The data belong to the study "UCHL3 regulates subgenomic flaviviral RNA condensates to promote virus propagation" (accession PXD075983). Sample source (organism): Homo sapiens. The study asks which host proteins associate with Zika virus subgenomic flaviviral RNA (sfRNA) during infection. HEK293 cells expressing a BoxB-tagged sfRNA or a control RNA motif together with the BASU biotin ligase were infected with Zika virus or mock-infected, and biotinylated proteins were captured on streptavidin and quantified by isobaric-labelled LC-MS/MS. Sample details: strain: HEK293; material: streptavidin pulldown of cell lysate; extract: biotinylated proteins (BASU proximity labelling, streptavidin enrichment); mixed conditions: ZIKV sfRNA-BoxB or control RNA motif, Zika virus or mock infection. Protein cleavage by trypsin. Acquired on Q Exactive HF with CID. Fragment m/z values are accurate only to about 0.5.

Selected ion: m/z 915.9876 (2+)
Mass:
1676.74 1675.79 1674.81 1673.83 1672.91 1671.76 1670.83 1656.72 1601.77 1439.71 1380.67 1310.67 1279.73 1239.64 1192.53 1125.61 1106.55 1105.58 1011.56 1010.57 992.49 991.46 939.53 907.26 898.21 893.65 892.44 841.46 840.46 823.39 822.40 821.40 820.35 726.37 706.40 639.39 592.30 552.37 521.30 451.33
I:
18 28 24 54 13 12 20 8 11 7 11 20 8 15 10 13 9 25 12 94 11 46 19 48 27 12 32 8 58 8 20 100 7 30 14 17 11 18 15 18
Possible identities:
1) [+304.2071]-SEANDAVNSSTK[+304.2071] [0.99]
Mass error: -0.5 ppm
Measured neutral mass: 1829.961 Da
Stretches of unproven order: none
Fragment ions:
b5	821.40
y7	1010.57
y5	840.46
parent-H2O(2+)	907.26
b7	991.46
b6	892.44
y4	726.37
b8	1105.58
y10	1310.67
b5+i	822.40
y6	939.53
y1	451.33
y2	552.37
y3	639.39
y9	1239.64
b2	521.30
b4	706.40
y8	1125.61
y7+i	1011.56
b7+i	992.49
b11	1380.67
b3	592.30
b9	1192.53
b8+i	1106.55
b10	1279.73
y5+i	841.46
y11	1439.71